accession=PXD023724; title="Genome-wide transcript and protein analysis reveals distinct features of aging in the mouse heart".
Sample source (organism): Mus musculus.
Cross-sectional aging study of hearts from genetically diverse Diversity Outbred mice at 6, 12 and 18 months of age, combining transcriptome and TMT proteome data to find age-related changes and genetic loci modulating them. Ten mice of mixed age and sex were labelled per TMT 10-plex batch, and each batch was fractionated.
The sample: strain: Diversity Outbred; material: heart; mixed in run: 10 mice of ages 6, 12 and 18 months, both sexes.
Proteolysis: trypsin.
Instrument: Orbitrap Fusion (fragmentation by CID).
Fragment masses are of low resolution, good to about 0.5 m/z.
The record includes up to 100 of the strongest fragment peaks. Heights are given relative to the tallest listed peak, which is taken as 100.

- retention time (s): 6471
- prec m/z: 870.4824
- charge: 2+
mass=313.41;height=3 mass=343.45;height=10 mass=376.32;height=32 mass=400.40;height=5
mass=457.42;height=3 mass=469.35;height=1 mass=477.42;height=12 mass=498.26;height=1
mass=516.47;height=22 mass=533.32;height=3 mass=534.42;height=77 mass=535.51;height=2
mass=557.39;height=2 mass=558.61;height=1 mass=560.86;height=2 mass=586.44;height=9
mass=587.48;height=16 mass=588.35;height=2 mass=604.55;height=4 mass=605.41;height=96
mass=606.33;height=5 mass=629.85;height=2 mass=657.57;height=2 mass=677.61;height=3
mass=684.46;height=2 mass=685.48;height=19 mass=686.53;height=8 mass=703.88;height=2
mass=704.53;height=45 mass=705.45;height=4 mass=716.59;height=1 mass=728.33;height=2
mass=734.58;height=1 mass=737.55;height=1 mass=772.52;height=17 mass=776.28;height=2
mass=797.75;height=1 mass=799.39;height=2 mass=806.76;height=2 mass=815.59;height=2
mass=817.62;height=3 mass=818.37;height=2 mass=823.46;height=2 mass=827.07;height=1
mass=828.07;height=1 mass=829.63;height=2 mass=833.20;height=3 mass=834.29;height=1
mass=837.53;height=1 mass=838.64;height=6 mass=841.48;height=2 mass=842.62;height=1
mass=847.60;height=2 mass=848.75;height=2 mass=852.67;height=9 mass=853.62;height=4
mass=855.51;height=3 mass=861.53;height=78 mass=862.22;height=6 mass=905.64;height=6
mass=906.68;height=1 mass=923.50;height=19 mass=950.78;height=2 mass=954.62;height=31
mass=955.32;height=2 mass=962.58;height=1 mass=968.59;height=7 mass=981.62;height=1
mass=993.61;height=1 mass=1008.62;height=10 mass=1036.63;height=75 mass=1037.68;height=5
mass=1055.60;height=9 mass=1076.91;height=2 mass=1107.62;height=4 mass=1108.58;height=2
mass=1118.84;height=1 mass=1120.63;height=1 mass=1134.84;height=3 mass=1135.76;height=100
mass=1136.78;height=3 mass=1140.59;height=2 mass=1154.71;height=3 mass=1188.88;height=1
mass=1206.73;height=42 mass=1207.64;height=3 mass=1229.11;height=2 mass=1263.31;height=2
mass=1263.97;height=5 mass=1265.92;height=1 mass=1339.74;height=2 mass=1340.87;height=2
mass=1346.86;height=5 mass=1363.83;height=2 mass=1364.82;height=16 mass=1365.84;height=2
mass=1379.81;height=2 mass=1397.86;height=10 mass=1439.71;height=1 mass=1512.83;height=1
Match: [+229.1629]-LGGEVSC[+47.9847]LVAGTK[+229.1629]
P(correct): 90%
Modifications: a TMT 6/10/11-plex tag on the N-terminus, trioxidation on C7 and a TMT 6/10/11-plex tag on K13
Theoretical neutral mass: 1738.9541 Da
Bond coverage: 12 of 12
From protein: Electron transfer flavoprotein subunit alpha, mitochondrial (Etfa, Q99LC5)
Protein positions: 47-59
Protein's organism: Mus musculus
Measured neutral mass: 1738.950 Da
Peak labels: 343.45 -> b1, 376.32 -> y1, 400.40 -> b2, 457.42 -> b3, 477.42 -> y2, 516.47 -> y3-H2O, 534.42 -> y3, 535.51 -> y3 iso1, 586.44 -> b4, 587.48 -> y4-H2O, 588.35 -> y4-H2O iso1, 605.41 -> y4, 606.33 -> y4 iso1, 685.48 -> b5, 704.53 -> y5, 705.45 -> y5 iso1, 772.52 -> b6, 817.62 -> y6, 861.53 -> precursor-H2O++, 905.64 -> b7-H2O, 906.68 -> b7-H2O iso1, 923.50 -> b7, 968.59 -> y7, 1008.62 -> a8, 1036.63 -> b8, 1055.60 -> y8, 1107.62 -> a9, 1135.76 -> b9, 1154.71 -> y9, 1206.73 -> b10, 1207.64 -> b10 iso1, 1340.87 -> y11, 1346.86 -> b12-H2O, 1364.82 -> b12, 1365.84 -> b12 iso1, 1379.81 -> y12-H2O, 1397.86 -> y12